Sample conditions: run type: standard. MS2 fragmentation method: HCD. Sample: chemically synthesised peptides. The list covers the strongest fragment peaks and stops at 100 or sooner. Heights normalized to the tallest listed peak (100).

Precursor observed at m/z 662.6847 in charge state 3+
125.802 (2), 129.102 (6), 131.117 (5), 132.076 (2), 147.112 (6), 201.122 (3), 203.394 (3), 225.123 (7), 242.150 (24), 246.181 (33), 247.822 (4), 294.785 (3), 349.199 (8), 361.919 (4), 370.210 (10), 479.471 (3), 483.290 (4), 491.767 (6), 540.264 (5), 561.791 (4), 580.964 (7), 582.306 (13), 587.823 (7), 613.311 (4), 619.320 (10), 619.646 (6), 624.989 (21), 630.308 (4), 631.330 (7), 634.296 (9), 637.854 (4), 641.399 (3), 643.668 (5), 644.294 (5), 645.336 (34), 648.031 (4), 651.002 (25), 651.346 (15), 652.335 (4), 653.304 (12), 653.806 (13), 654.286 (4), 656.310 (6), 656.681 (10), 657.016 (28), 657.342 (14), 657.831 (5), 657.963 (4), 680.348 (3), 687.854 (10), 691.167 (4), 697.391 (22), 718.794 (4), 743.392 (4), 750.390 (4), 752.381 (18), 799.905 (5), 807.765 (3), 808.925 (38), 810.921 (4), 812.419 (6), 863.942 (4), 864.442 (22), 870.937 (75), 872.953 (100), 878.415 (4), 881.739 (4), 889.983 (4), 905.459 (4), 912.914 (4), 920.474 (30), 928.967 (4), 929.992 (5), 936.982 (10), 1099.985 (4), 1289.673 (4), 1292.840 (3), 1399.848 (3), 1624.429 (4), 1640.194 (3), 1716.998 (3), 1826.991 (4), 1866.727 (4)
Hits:
#1 IQQLEAERSPHPPQEVK [high]
Mods: none
Formula: C86H140N26O28
Theoretical neutral mass: 1985.0330 Da
Precursor error: -0.4 ppm
Share of listed intensity explained: 66%
What each peak is:
129.10 y1-H2O
147.11 y1
225.12 b2-NH3
242.15 b2
246.18 y2
349.20 y6^2
370.21 b3
483.29 b4
582.31 y15^3
587.82 y10^2
624.99 y16^3
645.34 b11^2
652.34 y11^2
656.68 precursor-H2O^3
657.02 precursor-NH3^3
687.85 y12^2
697.39 y6
752.38 y13^2
799.91 y14-H2O^2
808.93 y14^2
812.42 b7
863.94 y15-H2O^2
864.44 y15-NH3^2
870.94 b15^2
872.95 y15^2
920.47 b16^2
936.98 y16^2
1289.67 b11